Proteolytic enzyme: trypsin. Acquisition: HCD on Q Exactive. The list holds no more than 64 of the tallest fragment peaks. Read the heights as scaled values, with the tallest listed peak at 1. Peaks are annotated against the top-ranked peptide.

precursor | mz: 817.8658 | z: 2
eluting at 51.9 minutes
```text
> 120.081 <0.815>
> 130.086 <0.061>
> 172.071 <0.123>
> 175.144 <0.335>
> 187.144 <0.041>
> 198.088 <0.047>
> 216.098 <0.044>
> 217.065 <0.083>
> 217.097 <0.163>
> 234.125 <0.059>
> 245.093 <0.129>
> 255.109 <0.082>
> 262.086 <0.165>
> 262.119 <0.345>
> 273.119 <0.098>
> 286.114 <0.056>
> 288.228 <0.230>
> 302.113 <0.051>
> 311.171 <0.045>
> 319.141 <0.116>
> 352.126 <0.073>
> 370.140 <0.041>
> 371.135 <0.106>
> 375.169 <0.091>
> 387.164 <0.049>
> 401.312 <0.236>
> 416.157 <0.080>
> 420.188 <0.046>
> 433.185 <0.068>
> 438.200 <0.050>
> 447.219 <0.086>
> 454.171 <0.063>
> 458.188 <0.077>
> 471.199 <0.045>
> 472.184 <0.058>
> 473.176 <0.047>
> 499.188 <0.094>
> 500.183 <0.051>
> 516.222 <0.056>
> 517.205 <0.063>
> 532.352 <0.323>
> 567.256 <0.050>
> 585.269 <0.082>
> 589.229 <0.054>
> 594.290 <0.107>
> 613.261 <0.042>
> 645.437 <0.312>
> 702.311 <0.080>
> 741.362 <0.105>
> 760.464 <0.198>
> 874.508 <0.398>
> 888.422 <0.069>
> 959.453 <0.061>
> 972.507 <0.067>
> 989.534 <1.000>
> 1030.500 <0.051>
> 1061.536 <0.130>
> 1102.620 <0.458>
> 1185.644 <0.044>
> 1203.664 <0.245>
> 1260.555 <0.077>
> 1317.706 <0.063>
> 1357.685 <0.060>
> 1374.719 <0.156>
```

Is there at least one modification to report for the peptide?
Yes. Modification entry: oxidation on M1.

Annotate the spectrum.
120.081  Imm-F
130.086  y1-NH3
198.088  b2-CH4SO
262.086  b2
311.171  b3-CH4SO
319.141  int. FGN
375.169  b3
447.219  y4
458.188  int. NLDD
472.184  b4-H2O
473.176  b4-NH3
594.290  y5
741.362  y6
888.422  y7
959.453  y8
1030.500  y9
1260.555  y11

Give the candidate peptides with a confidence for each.
M[Oxidation]NLDDAAFFFGNEK
Certainty: 99%
Runners-up: n/a

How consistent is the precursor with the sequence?
The calculated value is m/z 817.8614, and the resulting error is +5.4 ppm.

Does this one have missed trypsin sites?
No.